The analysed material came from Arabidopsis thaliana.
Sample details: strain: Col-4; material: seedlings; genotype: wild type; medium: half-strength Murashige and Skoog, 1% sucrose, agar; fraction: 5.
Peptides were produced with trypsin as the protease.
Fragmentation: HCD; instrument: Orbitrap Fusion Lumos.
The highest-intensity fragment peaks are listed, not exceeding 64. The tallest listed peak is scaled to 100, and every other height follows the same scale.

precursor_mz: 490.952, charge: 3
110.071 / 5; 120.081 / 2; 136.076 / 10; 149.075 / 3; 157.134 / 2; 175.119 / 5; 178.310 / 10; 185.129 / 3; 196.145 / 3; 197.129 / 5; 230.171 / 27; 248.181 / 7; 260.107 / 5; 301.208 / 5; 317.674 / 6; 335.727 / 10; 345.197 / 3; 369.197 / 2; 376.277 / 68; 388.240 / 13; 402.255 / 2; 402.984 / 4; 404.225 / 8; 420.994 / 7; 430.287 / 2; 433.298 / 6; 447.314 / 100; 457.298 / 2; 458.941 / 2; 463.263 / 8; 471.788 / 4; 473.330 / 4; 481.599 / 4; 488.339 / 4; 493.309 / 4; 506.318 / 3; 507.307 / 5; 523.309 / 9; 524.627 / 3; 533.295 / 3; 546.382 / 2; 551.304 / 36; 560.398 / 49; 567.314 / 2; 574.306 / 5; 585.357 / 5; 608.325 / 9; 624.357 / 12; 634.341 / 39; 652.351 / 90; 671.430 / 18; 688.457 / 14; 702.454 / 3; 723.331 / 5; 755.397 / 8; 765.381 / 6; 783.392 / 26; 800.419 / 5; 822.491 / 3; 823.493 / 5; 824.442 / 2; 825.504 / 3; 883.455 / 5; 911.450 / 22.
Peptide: [TMT6plex]-ASYTMQLAK[TMT6plex] (99%)
Mods: a TMT 6/10/11-plex tag on the N-terminus and a TMT 6/10/11-plex tag on K9; Elemental formula: C60[13C]8H113N13[15N]2O18S; Matched intensity: 76%; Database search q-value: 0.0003
Assigned peaks:
immonium Y	136.076
int(LA-CO)	157.134
int(LA)	185.129
cleaved tag	230.171
int(MQ)	260.107
b1	301.208
y1	376.277
b2	388.240
y2-NH3	430.287
y2	447.314
a3	523.309
b3-H2O	533.295
b3	551.304
y3	560.398
a4	624.357
b4-H2O	634.341
b4	652.351
y4-NH3	671.430
y4	688.457
a5	755.397
b5-H2O	765.381
b5	783.392
a6	883.455
b6	911.450